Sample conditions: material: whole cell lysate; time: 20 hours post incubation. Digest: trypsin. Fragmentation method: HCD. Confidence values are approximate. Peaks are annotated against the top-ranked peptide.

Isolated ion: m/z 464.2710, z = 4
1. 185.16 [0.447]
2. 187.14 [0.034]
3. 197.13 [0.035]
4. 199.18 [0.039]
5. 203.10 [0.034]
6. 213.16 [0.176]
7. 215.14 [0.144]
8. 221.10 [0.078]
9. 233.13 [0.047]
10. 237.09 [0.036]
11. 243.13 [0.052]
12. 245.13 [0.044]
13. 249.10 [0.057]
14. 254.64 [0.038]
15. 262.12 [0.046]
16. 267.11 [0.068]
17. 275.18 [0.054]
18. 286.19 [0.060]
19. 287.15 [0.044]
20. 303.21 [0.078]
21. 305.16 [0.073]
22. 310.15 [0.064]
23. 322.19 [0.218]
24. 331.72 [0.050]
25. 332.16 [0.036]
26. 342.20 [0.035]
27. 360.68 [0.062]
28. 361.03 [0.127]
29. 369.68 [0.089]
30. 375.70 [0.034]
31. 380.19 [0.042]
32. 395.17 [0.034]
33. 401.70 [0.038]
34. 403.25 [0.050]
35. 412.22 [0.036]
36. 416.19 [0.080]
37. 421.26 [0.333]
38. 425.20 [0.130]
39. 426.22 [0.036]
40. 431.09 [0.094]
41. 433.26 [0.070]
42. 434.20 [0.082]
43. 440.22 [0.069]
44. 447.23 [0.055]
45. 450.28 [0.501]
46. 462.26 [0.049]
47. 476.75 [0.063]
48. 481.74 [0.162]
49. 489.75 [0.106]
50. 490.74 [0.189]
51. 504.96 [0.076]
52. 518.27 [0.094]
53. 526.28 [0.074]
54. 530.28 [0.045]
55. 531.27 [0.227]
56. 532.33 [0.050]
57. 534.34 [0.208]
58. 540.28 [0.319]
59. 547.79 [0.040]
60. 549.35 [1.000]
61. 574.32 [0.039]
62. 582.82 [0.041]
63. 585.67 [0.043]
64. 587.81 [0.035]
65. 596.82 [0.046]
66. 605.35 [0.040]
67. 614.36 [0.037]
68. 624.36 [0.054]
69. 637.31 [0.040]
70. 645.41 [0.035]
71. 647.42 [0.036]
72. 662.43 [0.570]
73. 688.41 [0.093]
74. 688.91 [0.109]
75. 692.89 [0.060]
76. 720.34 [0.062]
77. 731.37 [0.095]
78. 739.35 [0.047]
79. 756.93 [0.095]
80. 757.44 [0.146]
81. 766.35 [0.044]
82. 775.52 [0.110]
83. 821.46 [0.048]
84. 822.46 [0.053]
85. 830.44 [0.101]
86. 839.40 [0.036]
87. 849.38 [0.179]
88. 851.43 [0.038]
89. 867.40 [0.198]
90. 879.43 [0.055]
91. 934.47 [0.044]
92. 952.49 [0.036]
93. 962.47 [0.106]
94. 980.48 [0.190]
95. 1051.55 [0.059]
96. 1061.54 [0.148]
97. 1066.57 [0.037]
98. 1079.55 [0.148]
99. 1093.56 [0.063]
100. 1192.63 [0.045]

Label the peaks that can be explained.
303.21: y2, 450.28: y3, 549.35: y4, 275.18: y4²⁺, 662.43: y5, 331.72: y5²⁺, 775.52: y6, 688.41: y11²⁺, 756.93: y12²⁺, 504.96: y12³⁺, 821.46: y13²⁺, 585.67: y14³⁺, 213.16: b2, 342.20: b3, 489.75: b8²⁺, 1079.55: b9, 540.28: b9²⁺, 1192.63: b10, 596.82: b10²⁺, 286.19: y2-NH3, 433.26: y3-NH3, 532.33: y4-NH3, 645.41: y5-NH3, 1061.54: b9-H2O, 531.27: b9-H2O²⁺, 587.81: b10-H2O²⁺, 185.16: a2, 1051.55: a9, 187.14: internal TI-CO, 197.13: internal TI-H2O, 215.14: internal TI, 243.13: internal LE, 249.10: internal EH-H2O, 267.11: internal EH, 380.19: internal LEH, 403.25: internal VFR, 688.91: y11²⁺ isotope, 757.44: y12²⁺ isotope

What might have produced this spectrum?
VLEHVRDETIIVFRK [firm, 99%]

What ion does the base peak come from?
The annotation at m/z 549.35 is y4, which stands for the last 4 residues (VFRK), charge 1+.

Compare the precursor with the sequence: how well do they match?
Computed m/z 464.2704, giving +1.4 ppm error.

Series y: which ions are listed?
y2, y3, y4, y5, y6, y11, y12, y13 and y14.

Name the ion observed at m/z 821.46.
That peak, m/z 821.46, is y13²⁺: the last 13 residues (EHVRDETIIVFRK), charge 2+.